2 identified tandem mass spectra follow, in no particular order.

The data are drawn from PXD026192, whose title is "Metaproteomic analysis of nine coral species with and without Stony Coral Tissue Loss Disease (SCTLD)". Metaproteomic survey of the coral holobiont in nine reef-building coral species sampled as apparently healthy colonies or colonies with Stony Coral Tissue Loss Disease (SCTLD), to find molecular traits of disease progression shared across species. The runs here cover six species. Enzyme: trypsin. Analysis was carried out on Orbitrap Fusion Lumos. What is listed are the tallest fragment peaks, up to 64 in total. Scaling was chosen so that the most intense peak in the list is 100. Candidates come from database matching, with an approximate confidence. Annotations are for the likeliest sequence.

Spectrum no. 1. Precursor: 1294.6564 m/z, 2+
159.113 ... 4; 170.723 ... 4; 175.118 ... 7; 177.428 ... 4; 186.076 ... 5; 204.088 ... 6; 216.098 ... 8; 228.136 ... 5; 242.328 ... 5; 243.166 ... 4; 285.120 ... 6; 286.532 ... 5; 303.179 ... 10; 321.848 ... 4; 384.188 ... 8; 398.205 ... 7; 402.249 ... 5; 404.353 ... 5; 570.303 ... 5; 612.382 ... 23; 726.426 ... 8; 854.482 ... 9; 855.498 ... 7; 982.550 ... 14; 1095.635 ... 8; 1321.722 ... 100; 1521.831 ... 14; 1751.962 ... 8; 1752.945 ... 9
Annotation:
y1: 175.118
y2: 303.179
y3: 402.249
y5: 612.382
y6: 726.426
y7: 854.482
y8: 982.550
y9: 1095.635
y11: 1321.722
y13: 1521.831
internal VQ: 228.136
Best candidate: SGSLSVEEFMSLPELQQNPLVQR (probable, 90%)
PTMs: none | Chemical formula: C112H182N30O38S

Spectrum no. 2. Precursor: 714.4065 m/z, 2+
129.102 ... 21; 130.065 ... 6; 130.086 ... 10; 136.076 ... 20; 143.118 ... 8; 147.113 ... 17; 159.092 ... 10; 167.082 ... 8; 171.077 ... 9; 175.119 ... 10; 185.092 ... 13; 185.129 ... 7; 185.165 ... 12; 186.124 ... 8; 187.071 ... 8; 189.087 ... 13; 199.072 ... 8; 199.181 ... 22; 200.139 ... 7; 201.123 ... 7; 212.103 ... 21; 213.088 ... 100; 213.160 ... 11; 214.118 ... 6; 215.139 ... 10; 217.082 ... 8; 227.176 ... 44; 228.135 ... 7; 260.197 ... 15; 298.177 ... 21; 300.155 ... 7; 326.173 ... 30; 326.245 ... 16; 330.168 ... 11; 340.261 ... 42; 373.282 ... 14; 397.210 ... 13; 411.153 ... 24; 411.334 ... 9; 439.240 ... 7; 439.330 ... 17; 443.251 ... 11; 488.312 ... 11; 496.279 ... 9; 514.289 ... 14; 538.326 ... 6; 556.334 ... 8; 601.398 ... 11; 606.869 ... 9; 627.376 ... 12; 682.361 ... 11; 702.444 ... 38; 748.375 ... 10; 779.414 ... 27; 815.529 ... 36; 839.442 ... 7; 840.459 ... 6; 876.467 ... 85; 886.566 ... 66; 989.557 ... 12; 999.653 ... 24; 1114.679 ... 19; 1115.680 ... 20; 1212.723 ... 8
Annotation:
y1: 147.113
y2: 260.197
y3: 373.282
y4: 488.312
y5: 601.398
y6: 702.444
y7: 815.529
y8: 886.566
y10: 1114.679
b2: 217.082
y1-H2O: 129.102
y1-NH3: 130.086
b2-H2O: 199.072
a2: 189.087
internal EVA: 300.155
internal PEV: 326.173
internal TLD: 330.168
internal PEVA: 397.210
internal LTLD: 443.251
y10 isotope: 1115.680
Best candidate: ESPEVALTLDILK (secure, 99%)
PTMs: none | Chemical formula: C64H110N14O22